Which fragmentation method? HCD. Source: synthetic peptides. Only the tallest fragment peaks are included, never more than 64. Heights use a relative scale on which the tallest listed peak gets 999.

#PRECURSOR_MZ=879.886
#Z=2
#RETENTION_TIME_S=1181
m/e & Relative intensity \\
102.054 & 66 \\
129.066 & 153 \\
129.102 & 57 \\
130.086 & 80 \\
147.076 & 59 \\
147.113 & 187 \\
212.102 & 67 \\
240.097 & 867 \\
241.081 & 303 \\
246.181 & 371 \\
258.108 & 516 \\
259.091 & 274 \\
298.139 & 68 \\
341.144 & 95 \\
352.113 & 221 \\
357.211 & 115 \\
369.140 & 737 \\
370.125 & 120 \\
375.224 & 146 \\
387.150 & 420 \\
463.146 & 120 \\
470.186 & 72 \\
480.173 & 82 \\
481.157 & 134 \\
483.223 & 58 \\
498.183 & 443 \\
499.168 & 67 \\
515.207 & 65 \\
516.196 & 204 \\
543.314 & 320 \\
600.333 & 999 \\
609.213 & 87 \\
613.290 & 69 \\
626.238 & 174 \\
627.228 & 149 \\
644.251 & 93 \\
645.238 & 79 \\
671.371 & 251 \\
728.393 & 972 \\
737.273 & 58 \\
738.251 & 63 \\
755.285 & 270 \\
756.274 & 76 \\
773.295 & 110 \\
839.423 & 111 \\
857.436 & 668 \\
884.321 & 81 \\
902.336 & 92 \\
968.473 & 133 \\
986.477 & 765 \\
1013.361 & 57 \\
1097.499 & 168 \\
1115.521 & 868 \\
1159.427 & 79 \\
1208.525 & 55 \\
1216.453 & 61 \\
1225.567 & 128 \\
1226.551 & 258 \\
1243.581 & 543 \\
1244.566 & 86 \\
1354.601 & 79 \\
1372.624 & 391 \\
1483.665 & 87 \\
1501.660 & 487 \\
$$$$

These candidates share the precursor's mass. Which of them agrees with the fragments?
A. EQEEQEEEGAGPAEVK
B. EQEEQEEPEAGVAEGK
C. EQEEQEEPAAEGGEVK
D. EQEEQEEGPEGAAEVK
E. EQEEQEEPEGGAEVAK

Candidate A. b and y ions matched to peaks: 21 for A, 13 for B, 15 for C, 15 for D and 13 for E.

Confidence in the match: very strong, 99%
Annotation: 102.054 -> a1, 129.066 -> int(GA), 129.102 -> y1-H2O, 130.086 -> y1-NH3, 147.113 -> y1, 240.097 -> b2-H2O, 241.081 -> b2-NH3, 246.181 -> y2, 258.108 -> b2, 259.091 -> int(EE), 298.139 -> int(PAE), 357.211 -> y3-H2O, 369.140 -> b3-H2O, 370.125 -> b3-NH3, 375.224 -> y3, 387.150 -> b3, 498.183 -> b4-H2O, 499.168 -> b4-NH3, 515.207 -> int(QEEQ), 516.196 -> b4, 543.314 -> y5, 600.333 -> y6, 613.290 -> y12-H2O++, 626.238 -> b5-H2O, 627.228 -> b5-NH3, 644.251 -> b5, 671.371 -> y7, 728.393 -> y8, 755.285 -> b6-H2O, 756.274 -> b6-NH3, 773.295 -> b6, 839.423 -> y9-H2O, 857.436 -> y9, 884.321 -> b7-H2O, 902.336 -> b7, 968.473 -> y10-H2O, 986.477 -> y10, 1013.361 -> b8-H2O, 1115.521 -> y11, 1159.427 -> b10, 1216.453 -> b11, 1225.567 -> y12-H2O, 1226.551 -> y12-NH3, 1243.581 -> y12, 1354.601 -> y13-H2O, 1372.624 -> y13, 1483.665 -> y14-H2O, 1501.660 -> y14